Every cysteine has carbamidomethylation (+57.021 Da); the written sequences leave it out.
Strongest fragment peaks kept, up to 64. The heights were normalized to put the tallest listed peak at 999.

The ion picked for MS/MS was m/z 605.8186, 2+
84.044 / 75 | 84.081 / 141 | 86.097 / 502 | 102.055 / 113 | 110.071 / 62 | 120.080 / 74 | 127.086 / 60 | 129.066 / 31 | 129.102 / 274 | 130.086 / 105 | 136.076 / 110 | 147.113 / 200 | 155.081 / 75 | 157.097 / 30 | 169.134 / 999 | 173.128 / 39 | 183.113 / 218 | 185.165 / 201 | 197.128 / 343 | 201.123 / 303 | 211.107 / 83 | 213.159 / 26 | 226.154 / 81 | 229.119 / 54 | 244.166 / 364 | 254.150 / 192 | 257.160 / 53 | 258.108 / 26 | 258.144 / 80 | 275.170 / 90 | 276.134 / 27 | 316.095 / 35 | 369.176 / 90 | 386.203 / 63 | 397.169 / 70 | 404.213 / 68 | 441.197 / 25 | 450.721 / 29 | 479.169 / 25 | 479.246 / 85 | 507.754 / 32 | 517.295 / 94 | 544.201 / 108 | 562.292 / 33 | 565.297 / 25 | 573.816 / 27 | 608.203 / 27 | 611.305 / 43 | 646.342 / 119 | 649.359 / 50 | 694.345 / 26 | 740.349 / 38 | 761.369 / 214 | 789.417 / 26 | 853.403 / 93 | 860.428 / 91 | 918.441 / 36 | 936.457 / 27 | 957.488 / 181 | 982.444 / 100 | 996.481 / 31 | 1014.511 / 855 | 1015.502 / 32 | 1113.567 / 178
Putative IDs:
1. PVGPVDEIEQK: 99%
PTMs: none; Share of listed intensity explained: 71%; Bonds covered: 10 of 10; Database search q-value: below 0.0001; From protein: Malate dehydrogenase (SMACR_08400, A0A8S8ZBS2); Residues: 299-309; Species: Sordaria macrospora; Precursor neutral mass: 1209.623 Da; Peptide ends: one end was not made by the enzyme
Ions assigned: 84.044: immonium E-H2O, 84.081: immonium K-NH3, 86.097: immonium L/I, 102.055: immonium E, 127.086: internal GP-CO, 129.102: y1-H2O, 130.086: y1-NH3, 147.113: y1, 155.081: internal GP, 157.097: internal VG, 169.134: a2, 197.128: b2, 226.154: a3, 254.150: b3, 257.160: y2-H2O, 258.108: internal EQ, 258.144: y2-NH3, 275.170: y2, 369.176: internal GPVD, 386.203: y3-H2O, 404.213: y3, 441.197: internal PVDE, 479.246: y8²⁺, 507.754: y9²⁺, 517.295: y4, 565.297: b6, 646.342: y5, 694.345: b7, 761.369: y6, 789.417: b8-H2O, 860.428: y7, 918.441: b9-H2O, 936.457: b9, 957.488: y8, 996.481: y9-H2O, 1014.511: y9, 1113.567: y10

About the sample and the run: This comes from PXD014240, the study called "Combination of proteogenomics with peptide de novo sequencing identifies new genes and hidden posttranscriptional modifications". organism=Sordaria macrospora. Conditions of this sample: strain: R19027 (wild type); genotype: wild type; genome: PRJNA391581; material: mycelium; time: 7 days; medium: BMM liquid medium; method: trypsin digestion, pH 8. Enzyme used for proteolysis: trypsin.